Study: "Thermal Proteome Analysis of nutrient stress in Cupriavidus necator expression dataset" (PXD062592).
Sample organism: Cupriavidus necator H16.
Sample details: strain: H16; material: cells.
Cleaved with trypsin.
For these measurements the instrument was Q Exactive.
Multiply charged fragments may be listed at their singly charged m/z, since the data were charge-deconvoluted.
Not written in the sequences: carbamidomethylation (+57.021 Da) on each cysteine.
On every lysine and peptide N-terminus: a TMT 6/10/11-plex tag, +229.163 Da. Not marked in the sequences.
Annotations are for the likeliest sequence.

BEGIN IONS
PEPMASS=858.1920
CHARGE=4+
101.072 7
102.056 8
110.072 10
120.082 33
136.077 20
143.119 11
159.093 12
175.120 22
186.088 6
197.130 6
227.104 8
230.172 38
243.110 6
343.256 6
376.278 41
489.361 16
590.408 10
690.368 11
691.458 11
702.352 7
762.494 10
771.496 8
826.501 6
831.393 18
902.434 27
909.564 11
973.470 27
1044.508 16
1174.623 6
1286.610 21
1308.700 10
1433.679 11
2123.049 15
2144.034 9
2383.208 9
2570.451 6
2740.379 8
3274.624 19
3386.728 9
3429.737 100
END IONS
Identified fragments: 102.056 imm E, 120.082 imm F, 175.120 y1, 230.172 cleaved tag, 343.256 b1, 690.368 b4, 2123.049 y20-H2O, 2144.034 b18, 2740.379 y26, 3429.737 precursor
Likeliest peptide: LTMDMARPGSTPLTFGTDLPETPGSFGILR with a sodium ion in place of a proton (+21.982 Da) (unlocalised) (confidence 0.40)
Observed mass: 3428.739 Da